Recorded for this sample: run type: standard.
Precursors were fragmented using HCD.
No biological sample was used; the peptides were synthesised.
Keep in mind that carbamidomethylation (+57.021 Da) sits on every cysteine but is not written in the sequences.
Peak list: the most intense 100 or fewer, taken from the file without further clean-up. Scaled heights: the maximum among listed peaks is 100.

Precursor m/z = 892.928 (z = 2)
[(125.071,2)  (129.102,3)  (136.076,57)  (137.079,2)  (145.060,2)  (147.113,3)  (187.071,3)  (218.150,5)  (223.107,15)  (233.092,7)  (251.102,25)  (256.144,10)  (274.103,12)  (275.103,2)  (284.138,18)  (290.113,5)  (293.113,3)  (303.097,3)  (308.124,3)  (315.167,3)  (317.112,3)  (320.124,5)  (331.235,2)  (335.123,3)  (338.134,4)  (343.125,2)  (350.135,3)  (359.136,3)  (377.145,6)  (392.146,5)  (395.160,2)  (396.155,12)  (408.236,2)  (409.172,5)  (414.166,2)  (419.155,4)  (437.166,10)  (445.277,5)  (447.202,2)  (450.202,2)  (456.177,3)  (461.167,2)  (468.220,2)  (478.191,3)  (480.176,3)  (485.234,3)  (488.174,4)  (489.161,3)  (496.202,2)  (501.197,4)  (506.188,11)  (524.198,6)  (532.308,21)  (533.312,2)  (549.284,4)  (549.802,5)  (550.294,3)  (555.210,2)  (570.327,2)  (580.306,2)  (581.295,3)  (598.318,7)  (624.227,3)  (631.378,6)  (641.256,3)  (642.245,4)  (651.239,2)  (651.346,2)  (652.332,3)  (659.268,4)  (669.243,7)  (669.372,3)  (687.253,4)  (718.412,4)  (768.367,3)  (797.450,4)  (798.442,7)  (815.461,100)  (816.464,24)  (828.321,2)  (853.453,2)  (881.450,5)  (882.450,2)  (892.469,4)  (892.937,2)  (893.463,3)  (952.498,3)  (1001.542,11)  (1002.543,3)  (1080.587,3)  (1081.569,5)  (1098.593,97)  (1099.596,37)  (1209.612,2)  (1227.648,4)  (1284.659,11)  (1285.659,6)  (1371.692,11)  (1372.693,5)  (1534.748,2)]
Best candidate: YSYSGEPWPSVSNLAK 99%
Modifications: none
Molecular formula: C82H117N19O26
Calculated monoisotopic mass: 1783.8417 Da
Share of listed intensity explained: 78%
Bond coverage: 14 of 15
Precursor neutral mass: 1783.841 Da
Peak assignments: 815.461 = y8, 1098.593 = y10, 136.076 = immonium Y, 1099.596 = y10 isotope, 251.102 = b2, 816.464 = y8 isotope, 532.308 = y5, 284.138 = PW internal, 223.107 = a2, 274.103 = SGE internal, 396.155 = b3-H2O, 1371.692 = y13, 1284.659 = y12, 1001.542 = y9, 256.144 = PW-CO internal, 437.166 = YSGE internal, 598.318 = PSVSNL internal, 233.092 = b2-H2O, 798.442 = y8-NH3, 1285.659 = y12 isotope, 631.378 = y6, 290.113 = YSG-H2O internal, 218.150 = y2, 549.802 = y10++, 1081.569 = y10-NH3, 1372.693 = y13 isotope, 445.277 = y4, 320.124 = SYS-H2O internal, 797.450 = y8-H2O, 718.412 = y7, 338.134 = SYS internal, 1227.648 = y11, 501.197 = b4, 1080.587 = y10-H2O, 485.234 = PSVSN internal, 1002.543 = y9 isotope, 187.071 = GE internal, 147.113 = y1, 308.124 = YSG internal, 315.167 = SNL internal, 129.102 = y1-H2O, 414.166 = b3, 408.236 = y8++, 533.312 = y5 isotope, 1534.748 = y14, 137.079 = immonium Y isotope, 145.060 = SG internal, 331.235 = y3